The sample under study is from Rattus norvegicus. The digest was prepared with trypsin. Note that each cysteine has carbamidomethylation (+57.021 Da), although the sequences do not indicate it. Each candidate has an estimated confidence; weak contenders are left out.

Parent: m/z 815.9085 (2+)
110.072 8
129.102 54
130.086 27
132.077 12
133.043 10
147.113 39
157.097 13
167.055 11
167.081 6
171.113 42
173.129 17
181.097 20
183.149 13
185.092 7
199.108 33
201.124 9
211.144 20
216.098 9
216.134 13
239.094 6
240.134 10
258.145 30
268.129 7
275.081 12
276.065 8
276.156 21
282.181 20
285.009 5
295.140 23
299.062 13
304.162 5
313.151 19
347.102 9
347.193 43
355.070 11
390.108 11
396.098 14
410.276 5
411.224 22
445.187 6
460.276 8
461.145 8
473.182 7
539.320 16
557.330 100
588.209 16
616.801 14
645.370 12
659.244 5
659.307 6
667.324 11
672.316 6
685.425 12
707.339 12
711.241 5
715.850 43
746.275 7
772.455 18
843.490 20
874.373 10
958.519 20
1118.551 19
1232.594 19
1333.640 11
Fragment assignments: 129.102 y1-H2O | 130.086 y1-NH3 | 133.043 immonium C(cam) | 147.113 y1 | 157.097 SP-CO internal | 167.081 SP-H2O internal | 171.113 PT-CO internal | 173.129 a2 | 181.097 PT-H2O internal | 183.149 PL-CO internal | 185.092 SP internal | 199.108 PT internal | 201.124 b2 | 211.144 PL internal | 216.098 TN internal | 216.134 SK internal | 258.145 y2-H2O | 275.081 NC internal | 276.065 CD internal | 276.156 y2 | 282.181 PLA internal | 295.140 PTN-H2O internal | 313.151 PTN internal | 347.102 CDA internal | 347.193 y3 | 390.108 NCD internal | 410.276 KPLA internal | 411.224 PLAE internal | 460.276 y4 | 461.145 NCDA internal | 473.182 PTNC internal | 539.320 y5-H2O | 557.330 y5 | 588.209 PTNCD internal | 616.801 y11^2 | 659.244 PTNCDA internal | 667.324 y12^2 | 685.425 y6 | 707.339 y13-NH3^2 | 715.850 y13^2 | 772.455 y7 | 843.490 y8 | 958.519 y9 | 1118.551 y10 | 1232.594 y11 | 1333.640 y12
Likeliest peptide: LSPTNCDASKPLAEK
Est. probability: 99%
Modified residues: only the fixed ones | Theoretical neutral mass: 1629.8032 Da | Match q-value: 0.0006 | Precursor neutral mass: 1629.802 Da | Specificity: one end was not made by the enzyme | Order taken from the database: L1-S2